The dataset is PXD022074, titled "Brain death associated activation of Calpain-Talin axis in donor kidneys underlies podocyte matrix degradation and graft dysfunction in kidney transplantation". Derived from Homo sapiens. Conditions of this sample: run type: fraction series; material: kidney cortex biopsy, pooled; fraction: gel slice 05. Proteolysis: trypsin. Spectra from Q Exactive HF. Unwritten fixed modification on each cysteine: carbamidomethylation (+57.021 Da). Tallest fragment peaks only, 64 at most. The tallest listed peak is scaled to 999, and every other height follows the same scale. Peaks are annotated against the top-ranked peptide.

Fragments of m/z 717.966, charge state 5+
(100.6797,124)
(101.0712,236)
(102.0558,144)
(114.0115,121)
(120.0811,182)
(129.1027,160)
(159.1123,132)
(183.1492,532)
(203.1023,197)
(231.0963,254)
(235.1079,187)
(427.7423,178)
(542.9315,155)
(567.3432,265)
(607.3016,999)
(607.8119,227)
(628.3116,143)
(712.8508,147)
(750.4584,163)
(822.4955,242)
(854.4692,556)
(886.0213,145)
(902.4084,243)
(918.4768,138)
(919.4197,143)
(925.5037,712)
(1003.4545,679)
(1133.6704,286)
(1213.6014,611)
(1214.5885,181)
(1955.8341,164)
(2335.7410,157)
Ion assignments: y(8) (902.4084); y(9) +T (1003.4545); y(11) +PI (1213.6014); y(11)(2+) (607.3016); b(7) (854.4692); b(7)(2+) (427.7423); b(8) +A (925.5037); y(1)-H2O (129.1027); int TE-CO (203.1023); int TE (231.0963); immonium Q (101.0712); immonium E (102.0558); immonium F (120.0811)
Leading candidate: IIRDLQDAVTELSKEFQEAGEPITDDSTSLHK
Chance of being right: 60%